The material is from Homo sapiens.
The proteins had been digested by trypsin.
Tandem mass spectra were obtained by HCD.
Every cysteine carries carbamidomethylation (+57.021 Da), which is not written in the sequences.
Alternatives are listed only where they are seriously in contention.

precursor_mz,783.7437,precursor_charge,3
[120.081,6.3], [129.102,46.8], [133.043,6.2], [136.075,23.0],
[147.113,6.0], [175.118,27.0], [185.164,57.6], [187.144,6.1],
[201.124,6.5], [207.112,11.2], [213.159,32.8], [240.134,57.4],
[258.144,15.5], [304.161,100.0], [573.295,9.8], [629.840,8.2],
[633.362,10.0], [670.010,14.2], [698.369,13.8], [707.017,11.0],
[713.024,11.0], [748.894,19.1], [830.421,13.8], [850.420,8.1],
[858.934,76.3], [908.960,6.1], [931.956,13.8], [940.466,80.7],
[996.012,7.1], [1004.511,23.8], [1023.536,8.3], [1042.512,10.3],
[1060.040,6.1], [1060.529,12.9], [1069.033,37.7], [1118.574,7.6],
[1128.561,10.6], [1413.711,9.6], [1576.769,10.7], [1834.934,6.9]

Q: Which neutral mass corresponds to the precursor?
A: Neutral mass: 2348.209 Da; formula: (m/z − 1.00728) × 3.

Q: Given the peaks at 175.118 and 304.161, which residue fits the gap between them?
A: A difference of 129.043 is observed; it matches glutamate (E), residue mass 129.043.

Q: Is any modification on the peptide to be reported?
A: No modification to report.

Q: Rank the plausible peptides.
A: IVEKYGYTHLSAGELLRDER, confident

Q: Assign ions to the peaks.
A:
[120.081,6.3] unknown, [129.102,46.8] unknown, [133.043,6.2] unknown, [136.075,23.0] imm(Y),
[147.113,6.0] unknown, [175.118,27.0] y1, [185.164,57.6] a2, [187.144,6.1] unknown,
[201.124,6.5] int(LS), [207.112,11.2] unknown, [213.159,32.8] b2, [240.134,57.4] int(EK-18),
[258.144,15.5] int(EK), [304.161,100.0] y2, [573.295,9.8] y10^2, [629.840,8.2] y11^2,
[633.362,10.0] b5, [670.010,14.2] y17^3, [698.369,13.8] y12^2, [707.017,11.0] unknown,
[713.024,11.0] y18^3, [748.894,19.1] y13^2, [830.421,13.8] y14^2, [850.420,8.1] y15-17^2,
[858.934,76.3] y15^2, [908.960,6.1] unknown, [931.956,13.8] y16-17^2, [940.466,80.7] y16^2,
[996.012,7.1] unknown, [1004.511,23.8] y17^2, [1023.536,8.3] b18^2, [1042.512,10.3] unknown,
[1060.040,6.1] unknown, [1060.529,12.9] y18-17^2, [1069.033,37.7] y18^2, [1118.574,7.6] y19^2,
[1128.561,10.6] y10-17, [1413.711,9.6] unknown, [1576.769,10.7] unknown, [1834.934,6.9] unknown